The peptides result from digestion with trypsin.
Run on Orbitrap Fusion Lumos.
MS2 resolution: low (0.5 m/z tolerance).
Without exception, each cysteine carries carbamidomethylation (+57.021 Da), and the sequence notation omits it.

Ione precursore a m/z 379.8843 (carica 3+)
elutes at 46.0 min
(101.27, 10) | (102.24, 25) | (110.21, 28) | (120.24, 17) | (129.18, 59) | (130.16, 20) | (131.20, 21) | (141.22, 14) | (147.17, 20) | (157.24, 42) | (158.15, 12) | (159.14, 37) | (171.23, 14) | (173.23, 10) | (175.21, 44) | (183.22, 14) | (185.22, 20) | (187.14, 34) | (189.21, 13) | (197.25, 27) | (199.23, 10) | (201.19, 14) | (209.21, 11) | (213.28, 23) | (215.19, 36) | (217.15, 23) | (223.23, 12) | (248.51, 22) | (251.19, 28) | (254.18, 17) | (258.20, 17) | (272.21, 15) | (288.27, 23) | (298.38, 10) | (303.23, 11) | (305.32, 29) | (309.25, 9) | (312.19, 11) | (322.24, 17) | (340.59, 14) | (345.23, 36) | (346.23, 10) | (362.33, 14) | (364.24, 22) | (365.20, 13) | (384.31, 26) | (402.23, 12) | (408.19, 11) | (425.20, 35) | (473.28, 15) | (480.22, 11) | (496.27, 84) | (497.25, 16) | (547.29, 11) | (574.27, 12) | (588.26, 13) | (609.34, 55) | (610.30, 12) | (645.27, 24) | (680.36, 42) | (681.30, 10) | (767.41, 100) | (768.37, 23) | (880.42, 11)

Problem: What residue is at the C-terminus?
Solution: Arginine, written R.

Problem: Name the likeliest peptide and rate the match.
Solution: AGEISALAHIR
Probability correct: 0.99

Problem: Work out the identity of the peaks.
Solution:
ion	m/z
y1	175.21
y3^2	213.28
y5^2	305.32
y6^2	340.59
y7^2	384.31
y3-NH3	408.19
y3	425.20
y4	496.27
y4+i	497.25
y5	609.34
y5+i	610.30
y6	680.36
y6+i	681.30
y7	767.41
y7+i	768.37
y8	880.42

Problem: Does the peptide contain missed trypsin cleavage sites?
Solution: No missed sites.

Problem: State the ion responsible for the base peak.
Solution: The ion y7 gives the peak at m/z 767.41; it corresponds to the last 7 residues (SALAHIR), charge 1+.

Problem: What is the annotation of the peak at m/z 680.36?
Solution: At m/z 680.36 the ion is y6, which denotes the last 6 residues (ALAHIR), charge 1+.

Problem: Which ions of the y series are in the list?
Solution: y1, y3, y4, y5, y6, y7 and y8.